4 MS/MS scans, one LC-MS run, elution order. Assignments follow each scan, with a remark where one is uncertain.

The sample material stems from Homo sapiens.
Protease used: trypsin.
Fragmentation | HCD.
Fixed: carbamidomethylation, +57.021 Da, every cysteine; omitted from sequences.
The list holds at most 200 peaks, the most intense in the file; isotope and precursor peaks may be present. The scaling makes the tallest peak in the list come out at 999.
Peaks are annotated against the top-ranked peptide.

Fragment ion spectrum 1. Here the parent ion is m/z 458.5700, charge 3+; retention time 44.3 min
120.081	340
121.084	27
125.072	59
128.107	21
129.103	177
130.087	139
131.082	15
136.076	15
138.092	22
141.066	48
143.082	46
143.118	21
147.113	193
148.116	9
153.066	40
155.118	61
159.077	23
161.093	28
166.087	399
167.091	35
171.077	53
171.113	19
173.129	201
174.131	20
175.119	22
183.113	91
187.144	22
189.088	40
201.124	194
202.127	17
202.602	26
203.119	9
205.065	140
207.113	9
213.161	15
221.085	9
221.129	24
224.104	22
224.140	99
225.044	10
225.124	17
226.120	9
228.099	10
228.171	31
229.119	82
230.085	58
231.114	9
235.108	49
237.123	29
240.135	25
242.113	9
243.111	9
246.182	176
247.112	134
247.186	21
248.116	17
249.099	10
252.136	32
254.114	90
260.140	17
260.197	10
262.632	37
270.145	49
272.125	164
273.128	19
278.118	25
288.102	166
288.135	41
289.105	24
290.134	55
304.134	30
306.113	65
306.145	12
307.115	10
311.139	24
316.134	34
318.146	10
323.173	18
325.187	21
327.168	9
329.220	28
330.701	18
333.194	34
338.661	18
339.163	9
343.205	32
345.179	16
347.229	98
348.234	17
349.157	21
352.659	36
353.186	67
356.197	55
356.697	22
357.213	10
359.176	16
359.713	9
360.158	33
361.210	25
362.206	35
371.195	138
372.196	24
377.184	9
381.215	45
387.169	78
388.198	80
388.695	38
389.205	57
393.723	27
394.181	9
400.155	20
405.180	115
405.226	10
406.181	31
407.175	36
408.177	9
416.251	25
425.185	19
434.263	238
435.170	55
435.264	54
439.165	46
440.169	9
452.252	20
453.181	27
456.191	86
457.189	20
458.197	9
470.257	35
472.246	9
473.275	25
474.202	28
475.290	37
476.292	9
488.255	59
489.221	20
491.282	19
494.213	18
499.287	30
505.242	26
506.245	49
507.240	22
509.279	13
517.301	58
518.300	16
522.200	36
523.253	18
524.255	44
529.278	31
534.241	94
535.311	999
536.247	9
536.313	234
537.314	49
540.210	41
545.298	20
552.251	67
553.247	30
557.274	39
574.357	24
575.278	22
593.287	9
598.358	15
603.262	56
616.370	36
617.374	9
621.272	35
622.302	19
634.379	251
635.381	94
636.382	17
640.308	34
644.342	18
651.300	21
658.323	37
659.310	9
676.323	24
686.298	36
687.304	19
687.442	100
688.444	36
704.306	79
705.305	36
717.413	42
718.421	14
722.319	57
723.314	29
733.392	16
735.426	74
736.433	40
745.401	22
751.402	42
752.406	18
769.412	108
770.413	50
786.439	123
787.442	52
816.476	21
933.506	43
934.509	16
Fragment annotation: {"147.113": "y1", "246.182": "y2", "347.229": "y3", "434.263": "y4", "535.311": "y5", "634.379": "y6", "735.426": "y7", "247.112": "b2", "304.134": "b3", "405.180": "b4", "552.251": "b5", "129.103": "y1-H2O", "130.087": "y1-NH3", "228.171": "y2-H2O", "329.220": "y3-H2O", "416.251": "y4-H2O", "517.301": "y5-H2O", "616.370": "y6-H2O", "717.413": "y7-H2O", "183.113": "b2-CH4SO", "240.135": "b3-CH4SO", "387.169": "b4-H2O", "488.255": "b5-CH4SO", "534.241": "b5-H2O", "621.272": "b6-H2O", "722.319": "b7-H2O", "377.184": "a4", "524.255": "a5", "131.082": "internal GT-CO", "141.066": "internal GT-H2O", "159.077": "internal GT", "161.093": "internal ST-CO", "171.077": "internal ST-H2O", "173.129": "internal TV-CO", "189.088": "internal ST", "201.124": "internal TV", "205.065": "internal M[+15.9949]G", "207.113": "internal FS-CO", "235.108": "internal FS", "272.125": "internal TST-H2O", "288.102": "internal M[+15.9949]GT-H2O", "288.135": "internal GTF-H2O", "290.134": "internal TST", "306.113": "internal M[+15.9949]GT", "306.145": "internal GTF", "389.205": "internal STVT", "453.181": "internal M[+15.9949]GTF", "120.081": "Imm-F", "121.084": "Imm-F iso1", "148.116": "y1 iso1", "174.131": "internal TV-CO iso1", "202.127": "internal TV iso1", "247.186": "y2 iso1", "248.116": "b2 iso1", "273.128": "internal TST-H2O iso1", "289.105": "internal M[+15.9949]GT-H2O iso1", "307.115": "internal M[+15.9949]GT iso1", "348.234": "y3 iso1", "406.181": "b4 iso1", "435.264": "y4 iso1", "518.300": "y5-H2O iso1", "536.313": "y5 iso1", "537.314": "y5 iso2", "617.374": "y6-H2O iso1", "635.381": "y6 iso1", "636.382": "y6 iso2", "718.421": "y7-H2O iso1", "736.433": "y7 iso1"}
First choice: VM[+15.9949]GTFSTVTSTVK (99%)
Theoretical neutral mass: 1372.6908 Da; Share of listed intensity explained: 57%; From protein: Signal recognition particle receptor subunit alpha (SRPRA, P08240); Species: Homo sapiens; Residues whose order the peaks leave open: V1-M2

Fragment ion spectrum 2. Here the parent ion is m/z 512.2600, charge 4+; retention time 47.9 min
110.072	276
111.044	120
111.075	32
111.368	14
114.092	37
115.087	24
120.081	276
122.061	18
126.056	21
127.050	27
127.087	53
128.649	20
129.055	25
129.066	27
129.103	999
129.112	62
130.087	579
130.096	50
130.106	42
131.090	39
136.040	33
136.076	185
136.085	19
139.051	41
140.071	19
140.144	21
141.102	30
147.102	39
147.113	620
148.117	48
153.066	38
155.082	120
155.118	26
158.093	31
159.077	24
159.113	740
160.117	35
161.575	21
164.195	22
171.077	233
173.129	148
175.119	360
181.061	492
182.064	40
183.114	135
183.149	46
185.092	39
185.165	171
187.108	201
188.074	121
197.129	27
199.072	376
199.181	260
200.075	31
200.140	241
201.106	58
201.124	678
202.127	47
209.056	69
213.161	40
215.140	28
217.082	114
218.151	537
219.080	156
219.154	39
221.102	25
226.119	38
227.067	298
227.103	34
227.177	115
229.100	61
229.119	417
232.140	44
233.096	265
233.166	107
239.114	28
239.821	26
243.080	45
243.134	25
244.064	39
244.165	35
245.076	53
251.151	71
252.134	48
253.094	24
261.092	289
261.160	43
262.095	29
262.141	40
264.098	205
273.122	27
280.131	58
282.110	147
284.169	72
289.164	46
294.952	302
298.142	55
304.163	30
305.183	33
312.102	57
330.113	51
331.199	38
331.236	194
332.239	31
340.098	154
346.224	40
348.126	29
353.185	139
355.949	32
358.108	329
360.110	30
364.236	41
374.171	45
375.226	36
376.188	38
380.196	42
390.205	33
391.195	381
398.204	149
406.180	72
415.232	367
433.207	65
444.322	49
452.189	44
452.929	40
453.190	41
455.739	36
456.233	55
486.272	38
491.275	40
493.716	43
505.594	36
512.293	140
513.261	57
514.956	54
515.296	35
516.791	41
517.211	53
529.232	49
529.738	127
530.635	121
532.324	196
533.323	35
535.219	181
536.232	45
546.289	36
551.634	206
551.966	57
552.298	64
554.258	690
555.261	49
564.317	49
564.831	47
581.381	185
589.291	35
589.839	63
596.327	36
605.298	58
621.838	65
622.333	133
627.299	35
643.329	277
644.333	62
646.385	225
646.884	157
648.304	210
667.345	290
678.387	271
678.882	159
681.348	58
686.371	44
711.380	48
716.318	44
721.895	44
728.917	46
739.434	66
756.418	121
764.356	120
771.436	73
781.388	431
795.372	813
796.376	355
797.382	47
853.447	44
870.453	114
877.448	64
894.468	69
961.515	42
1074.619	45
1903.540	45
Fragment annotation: {"147.113": "y1", "218.151": "y2", "331.236": "y3", "444.322": "y4", "581.381": "y5", "564.317": "y9^2", "621.838": "y10^2", "678.387": "y11^2", "771.436": "y13^2", "245.076": "b2", "129.103": "y1-H2O", "130.087": "y1-NH3", "200.140": "y2-H2O", "201.124": "y2-NH3", "491.275": "y8-H2O^2", "532.324": "y9-CH4SO^2", "589.839": "y10-CH4SO^2", "646.385": "y11-CH4SO^2", "739.434": "y13-CH4SO^2", "227.067": "b2-H2O", "358.108": "b3-H2O", "217.082": "a2", "348.126": "a3", "364.236": "internal HLI", "110.072": "Imm-H", "111.075": "Imm-H iso1", "131.090": "y1-NH3 iso1", "148.117": "y1 iso1", "202.127": "y2-NH3 iso1", "219.154": "y2 iso1", "332.239": "y3 iso1", "646.884": "y11-CH4SO^2 iso1"}
First choice: EDMESVLDKM[+15.9949]RDHLIAK (90%)
Theoretical neutral mass: 2044.9922 Da; Share of listed intensity explained: 29%; From protein: Signal recognition particle receptor subunit alpha (SRPRA, P08240); Species: Homo sapiens; Residues whose order the peaks leave open: E1-D2, M3-E4, S5-V6, K9-D12

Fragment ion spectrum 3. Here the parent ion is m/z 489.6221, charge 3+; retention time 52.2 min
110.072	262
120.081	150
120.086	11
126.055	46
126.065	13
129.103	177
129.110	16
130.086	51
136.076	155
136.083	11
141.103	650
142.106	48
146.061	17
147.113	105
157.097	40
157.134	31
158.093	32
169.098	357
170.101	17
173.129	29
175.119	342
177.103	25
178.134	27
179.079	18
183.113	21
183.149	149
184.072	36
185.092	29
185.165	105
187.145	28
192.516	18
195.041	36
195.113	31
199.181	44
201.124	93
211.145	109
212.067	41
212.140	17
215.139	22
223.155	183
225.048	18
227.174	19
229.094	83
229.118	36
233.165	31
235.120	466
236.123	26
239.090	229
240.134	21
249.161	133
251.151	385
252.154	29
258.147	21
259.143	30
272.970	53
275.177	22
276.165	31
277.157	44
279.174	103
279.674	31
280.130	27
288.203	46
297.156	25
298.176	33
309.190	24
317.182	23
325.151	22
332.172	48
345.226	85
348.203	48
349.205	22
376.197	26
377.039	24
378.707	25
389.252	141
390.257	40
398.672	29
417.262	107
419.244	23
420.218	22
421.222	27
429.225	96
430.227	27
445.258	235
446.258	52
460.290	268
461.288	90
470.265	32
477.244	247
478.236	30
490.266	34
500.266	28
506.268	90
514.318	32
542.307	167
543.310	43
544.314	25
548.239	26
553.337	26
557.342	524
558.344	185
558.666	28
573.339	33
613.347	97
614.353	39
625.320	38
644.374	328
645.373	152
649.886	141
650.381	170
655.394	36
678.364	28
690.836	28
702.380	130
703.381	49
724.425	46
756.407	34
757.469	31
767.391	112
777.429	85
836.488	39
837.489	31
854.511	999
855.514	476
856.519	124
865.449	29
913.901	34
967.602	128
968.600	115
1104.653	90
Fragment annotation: {"175.119": "y1", "276.165": "y2", "389.252": "y3", "460.290": "y4", "557.342": "y5", "279.174": "y5^2", "644.374": "y6", "854.511": "y8", "967.602": "y9", "1104.653": "y10", "649.886": "y12^2", "169.098": "b2", "500.266": "b5", "613.347": "b6", "158.093": "y1-NH3", "259.143": "y2-NH3", "419.244": "y8-NH3^2", "141.103": "a2", "157.097": "internal SP-CO", "173.129": "internal LS-CO", "183.113": "internal LS-H2O", "183.149": "internal LP-CO", "185.092": "internal SP", "187.145": "internal LT-CO", "195.113": "internal PP", "201.124": "internal LS", "211.145": "internal LP", "215.139": "internal LT", "223.155": "internal HL-CO", "235.120": "internal PH", "251.151": "internal HL", "298.176": "internal PLS", "332.172": "internal PPH", "348.203": "internal PHL", "429.225": "internal PPPH", "445.258": "internal PPHL", "461.288": "internal HLPL", "542.307": "internal PPPHL", "558.344": "internal PHLPL", "645.373": "internal PHLPLS", "655.394": "internal PPHLPL", "110.072": "Imm-H", "142.106": "a2 iso1", "170.101": "b2 iso1", "236.123": "internal PH iso1", "252.154": "internal HL iso1", "279.674": "y5^2 iso1", "349.205": "internal PHL iso1", "390.257": "y3 iso1", "430.227": "internal PPPH iso1", "446.258": "internal PPHL iso1", "543.310": "internal PPPHL iso1", "544.314": "internal PPPHL iso2", "614.353": "b6 iso1", "855.514": "y8 iso1", "856.519": "y8 iso2", "968.600": "y9 iso1"}
First choice: APPPHLPLSPALTR (99%)
Theoretical neutral mass: 1465.8405 Da; Share of listed intensity explained: 69%; From protein: Neuronal acetylcholine receptor subunit alpha-4 (CHRNA4, P43681); Species: Homo sapiens; Residues whose order the peaks leave open: A1-P2, P7-L8

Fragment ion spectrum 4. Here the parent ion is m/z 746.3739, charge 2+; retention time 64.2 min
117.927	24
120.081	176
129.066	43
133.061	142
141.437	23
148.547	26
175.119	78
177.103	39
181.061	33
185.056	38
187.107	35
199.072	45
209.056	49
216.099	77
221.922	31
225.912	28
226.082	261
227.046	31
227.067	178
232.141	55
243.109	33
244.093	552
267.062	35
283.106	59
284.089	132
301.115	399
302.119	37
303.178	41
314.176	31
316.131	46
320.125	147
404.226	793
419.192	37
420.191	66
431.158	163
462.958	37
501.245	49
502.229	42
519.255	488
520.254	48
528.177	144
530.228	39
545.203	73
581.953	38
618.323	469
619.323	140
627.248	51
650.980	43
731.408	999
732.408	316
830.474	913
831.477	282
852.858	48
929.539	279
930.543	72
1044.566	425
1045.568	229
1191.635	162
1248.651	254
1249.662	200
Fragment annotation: {"175.119": "y1", "232.141": "y2", "303.178": "y3", "404.226": "y4", "519.255": "y5", "618.323": "y6", "731.408": "y7", "830.474": "y8", "929.539": "y9", "1044.566": "y10", "1191.635": "y11", "1248.651": "y12", "244.093": "b2", "301.115": "b3", "501.245": "y5-H2O", "502.229": "y5-NH3", "226.082": "b2-H2O", "227.067": "b2-NH3", "283.106": "b3-H2O", "284.089": "b3-NH3", "431.158": "b4-NH3", "545.203": "b5-H2O", "216.099": "a2", "129.066": "internal AG", "320.125": "internal GFD", "419.192": "internal GFDV", "120.081": "Imm-F", "302.119": "b3 iso1", "520.254": "y5 iso1", "619.323": "y6 iso1", "732.408": "y7 iso1", "831.477": "y8 iso1", "930.543": "y9 iso1", "1045.568": "y10 iso1", "1249.662": "y12 iso1"}
First choice: NQ[+0.9840]GFDVVLVDTAGR (60%); else N[+0.9840]QGFDVVLVDTAGR (35%)
From protein: Signal recognition particle receptor subunit alpha (SRPRA, P08240); Species: Homo sapiens